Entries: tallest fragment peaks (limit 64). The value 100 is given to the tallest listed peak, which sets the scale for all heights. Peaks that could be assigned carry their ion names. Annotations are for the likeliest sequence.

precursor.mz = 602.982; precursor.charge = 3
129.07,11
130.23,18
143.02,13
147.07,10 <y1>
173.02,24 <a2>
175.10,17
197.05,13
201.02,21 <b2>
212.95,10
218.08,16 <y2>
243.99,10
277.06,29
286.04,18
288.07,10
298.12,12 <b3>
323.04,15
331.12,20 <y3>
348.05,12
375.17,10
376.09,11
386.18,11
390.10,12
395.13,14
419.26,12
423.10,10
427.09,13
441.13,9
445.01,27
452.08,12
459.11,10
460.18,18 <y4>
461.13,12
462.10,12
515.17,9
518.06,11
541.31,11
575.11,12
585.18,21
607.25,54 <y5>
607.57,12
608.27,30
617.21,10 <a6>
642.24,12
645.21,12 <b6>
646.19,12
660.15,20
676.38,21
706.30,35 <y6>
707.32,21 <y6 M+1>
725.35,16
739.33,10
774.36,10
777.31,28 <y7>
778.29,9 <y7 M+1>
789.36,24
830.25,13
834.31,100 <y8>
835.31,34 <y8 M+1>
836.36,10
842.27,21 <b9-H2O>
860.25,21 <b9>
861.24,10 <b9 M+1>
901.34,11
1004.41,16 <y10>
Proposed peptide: ISPAEM(+15.99)ASGLGAVFELAK
Confidence in the match: very strong
Formula: C80H131N19O26S
Matched intensity: 45%
Cleavages seen: 13 of 17
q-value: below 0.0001

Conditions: The origin of the sample is Trichodesmium erythraeum IMS101. Experimental condition: strain: IMS101. Protein digestion was performed with trypsin. The instrument was Orbitrap Fusion. Fragment masses are of low resolution, good to about 0.5 m/z.